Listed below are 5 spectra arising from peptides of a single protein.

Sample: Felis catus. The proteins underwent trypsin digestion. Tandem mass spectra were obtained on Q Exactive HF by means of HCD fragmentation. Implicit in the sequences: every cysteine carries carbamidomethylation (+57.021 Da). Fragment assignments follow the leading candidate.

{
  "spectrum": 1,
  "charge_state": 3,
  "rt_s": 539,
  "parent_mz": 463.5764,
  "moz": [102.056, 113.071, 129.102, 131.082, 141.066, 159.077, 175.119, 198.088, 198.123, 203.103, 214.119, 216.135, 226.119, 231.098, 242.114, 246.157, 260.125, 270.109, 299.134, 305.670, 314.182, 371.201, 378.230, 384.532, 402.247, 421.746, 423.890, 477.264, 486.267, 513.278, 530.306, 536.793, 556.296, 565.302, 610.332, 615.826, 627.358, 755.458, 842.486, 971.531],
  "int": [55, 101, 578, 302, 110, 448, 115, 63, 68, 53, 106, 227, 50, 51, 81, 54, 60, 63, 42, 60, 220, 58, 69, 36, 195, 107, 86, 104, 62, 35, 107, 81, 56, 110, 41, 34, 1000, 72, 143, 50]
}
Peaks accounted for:
627.358 y6+
159.077 b2+
131.082 a2+
216.135 int. SK
314.182 y6++
402.247 y4+
842.486 y8+
175.119 y1+
141.066 b2-H2O+
565.302 y11++
530.306 y5+
421.746 y8++
477.264 y9-H2O++
536.793 y10++
242.114 b3-H2O+
755.458 y7+
378.230 y7++
198.123 int. PQ-CO
486.267 y9++
260.125 b3+
305.670 y6-NH3++
556.296 y11-H2O++
102.056 Imm-E
246.157 y2+
203.103 int. TE-CO
231.098 int. TE
971.531 y9+
226.119 int. PQ
299.134 b4-H2O+
610.332 y6-NH3+
513.278 y5-NH3+
615.826 y12++
Call: TGTGTESKPQGVAR
Reliability: secure

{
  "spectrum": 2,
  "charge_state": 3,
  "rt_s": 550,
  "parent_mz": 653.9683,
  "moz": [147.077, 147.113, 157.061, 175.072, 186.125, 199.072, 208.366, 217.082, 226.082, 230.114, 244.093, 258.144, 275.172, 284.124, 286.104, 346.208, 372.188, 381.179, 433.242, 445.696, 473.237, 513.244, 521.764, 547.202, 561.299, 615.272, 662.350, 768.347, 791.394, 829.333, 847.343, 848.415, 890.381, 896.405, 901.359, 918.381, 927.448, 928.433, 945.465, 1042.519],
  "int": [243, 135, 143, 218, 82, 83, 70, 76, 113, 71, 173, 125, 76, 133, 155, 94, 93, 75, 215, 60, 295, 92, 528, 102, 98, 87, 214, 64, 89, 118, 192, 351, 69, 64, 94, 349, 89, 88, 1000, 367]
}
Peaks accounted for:
945.465 y9+
521.764 y10++
1042.519 y10+
848.415 y8+
918.381 b9+
473.237 y9++
147.077 a2+
175.072 b2+
433.242 y4+
662.350 y6+
847.343 b8+
244.093 int. EN
286.104 b3-H2O+
157.061 b2-H2O+
147.113 y1+
284.124 int. DAP
258.144 y2-NH3+
829.333 b8-H2O+
226.082 int. EN-H2O
547.202 b5+
561.299 y5+
346.208 y3+
901.359 b9-NH3+
372.188 int. GKDA
513.244 y10-NH3++
927.448 y9-H2O+
791.394 y7+
928.433 y9-NH3+
199.072 int. SE-H2O
186.125 int. GK
275.172 y2+
217.082 int. SE
381.179 int. DAPP
230.114 int. TQ
890.381 a9+
Call: SSENEGKDAPPGETQSAQK
Reliability: secure

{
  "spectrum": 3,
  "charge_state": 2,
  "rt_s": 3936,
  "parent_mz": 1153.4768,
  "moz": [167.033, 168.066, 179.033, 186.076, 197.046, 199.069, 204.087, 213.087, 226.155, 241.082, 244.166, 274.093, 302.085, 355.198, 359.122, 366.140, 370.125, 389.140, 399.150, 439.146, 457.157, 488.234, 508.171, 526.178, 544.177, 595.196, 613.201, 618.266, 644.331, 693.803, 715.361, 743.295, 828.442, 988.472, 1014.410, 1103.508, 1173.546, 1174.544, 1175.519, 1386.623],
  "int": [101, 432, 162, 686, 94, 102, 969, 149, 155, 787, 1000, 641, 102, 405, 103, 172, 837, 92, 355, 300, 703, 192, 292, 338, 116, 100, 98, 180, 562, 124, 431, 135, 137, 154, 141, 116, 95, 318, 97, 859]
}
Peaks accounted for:
244.166 y2+
1386.623 y13+
370.125 b3+
241.082 b2+
457.157 b4+
644.331 y6+
715.361 y7+
355.198 y3-H2O+
399.150 int. DPDA
526.178 b5-H2O+
1174.544 y11+
439.146 b4-H2O+
488.234 y4+
226.155 y2-H2O+
988.472 y9+
213.087 a2+
828.442 y8+
693.803 y13++
1103.508 y10+
613.201 b6-H2O+
Call: (pyro)-QEESSSSSDPDADCLAGVDEPK
Reliability: secure

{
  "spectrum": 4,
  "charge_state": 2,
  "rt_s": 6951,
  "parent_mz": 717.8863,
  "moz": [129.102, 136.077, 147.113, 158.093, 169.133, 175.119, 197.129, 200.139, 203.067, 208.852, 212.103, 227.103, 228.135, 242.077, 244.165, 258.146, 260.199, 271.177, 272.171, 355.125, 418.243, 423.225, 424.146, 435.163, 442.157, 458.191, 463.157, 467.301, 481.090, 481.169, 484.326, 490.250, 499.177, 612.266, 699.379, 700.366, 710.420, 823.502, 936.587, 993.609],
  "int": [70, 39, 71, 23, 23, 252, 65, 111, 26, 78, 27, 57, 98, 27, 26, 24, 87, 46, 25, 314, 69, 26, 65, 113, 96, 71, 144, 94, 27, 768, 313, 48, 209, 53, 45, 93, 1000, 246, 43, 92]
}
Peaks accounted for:
710.420 y6+
481.169 b6-H2O+
355.125 b4+
484.326 y4+
175.119 y1+
823.502 y7+
499.177 b6+
442.157 b5+
467.301 y4-NH3+
993.609 y9+
197.129 int. PV
424.146 b5-H2O+
227.103 int. PE
612.266 b7+
271.177 y2-NH3+
936.587 y8+
212.103 a3+
203.067 int. DS
423.225 int. PEPV
258.146 int. SGL
158.093 y1-NH3+
169.133 int. PV-CO
Call: (pyro)-QGADSGLIPEPVIR
Reliability: secure

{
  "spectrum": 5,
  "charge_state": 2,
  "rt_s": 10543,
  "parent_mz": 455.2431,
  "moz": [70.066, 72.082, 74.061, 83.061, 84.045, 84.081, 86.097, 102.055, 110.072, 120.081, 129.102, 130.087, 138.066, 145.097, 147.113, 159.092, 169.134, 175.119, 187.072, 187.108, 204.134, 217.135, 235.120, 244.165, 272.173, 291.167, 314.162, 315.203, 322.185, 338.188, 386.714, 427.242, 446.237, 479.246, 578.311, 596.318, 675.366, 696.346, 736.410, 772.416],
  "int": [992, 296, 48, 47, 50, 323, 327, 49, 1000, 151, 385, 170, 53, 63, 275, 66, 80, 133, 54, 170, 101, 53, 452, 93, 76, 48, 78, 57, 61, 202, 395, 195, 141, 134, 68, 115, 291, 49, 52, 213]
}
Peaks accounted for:
110.072 Imm-H
70.066 Imm-P
235.120 b2+
386.714 y8++
129.102 y1-H2O+
84.081 Imm-K-NH3
72.082 Imm-V
675.366 y7+
147.113 y1+
772.416 y8+
338.188 y7++
187.108 y2-NH3+
130.087 y1-NH3+
446.237 precursor-H2O++
479.246 y5+
204.134 y2+
314.162 b3-H2O+
578.311 y6+
291.167 y3+
74.061 Imm-T
Call: HPPVSTSGK
Reliability: secure

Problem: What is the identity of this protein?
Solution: Ankyrin 2 (ANK2, A0ABI7Y0V4).